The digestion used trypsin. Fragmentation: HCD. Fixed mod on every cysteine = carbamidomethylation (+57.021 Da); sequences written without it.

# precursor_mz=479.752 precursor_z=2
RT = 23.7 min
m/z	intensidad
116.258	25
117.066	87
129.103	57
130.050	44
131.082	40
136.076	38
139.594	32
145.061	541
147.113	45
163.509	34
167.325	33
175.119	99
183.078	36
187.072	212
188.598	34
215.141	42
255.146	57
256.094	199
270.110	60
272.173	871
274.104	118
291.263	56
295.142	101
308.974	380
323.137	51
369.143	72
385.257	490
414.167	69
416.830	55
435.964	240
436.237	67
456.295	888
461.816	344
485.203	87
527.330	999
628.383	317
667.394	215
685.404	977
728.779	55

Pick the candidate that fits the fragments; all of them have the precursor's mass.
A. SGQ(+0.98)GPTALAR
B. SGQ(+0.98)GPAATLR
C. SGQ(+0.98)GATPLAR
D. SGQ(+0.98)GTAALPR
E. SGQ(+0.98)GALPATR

Answer: D (SGQ(+0.98)GTAALPR). Matches (b and y ions) = 6 for A, 6 for B, 7 for C, 10 for D and 6 for E.

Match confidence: confident, 99%
Annotated peaks: y5 527.330; y7 685.404; y4 456.295; y2 272.173; b2 145.061; y3 385.257; y6 628.383; y7-H2O 667.394; internal GQ(+0.98) 187.072; b3-H2O 256.094; b3 274.104; y1 175.119; b6-H2O 485.203; a2 117.066; b5-H2O 414.167; y9++ 436.237; y2-NH3 255.146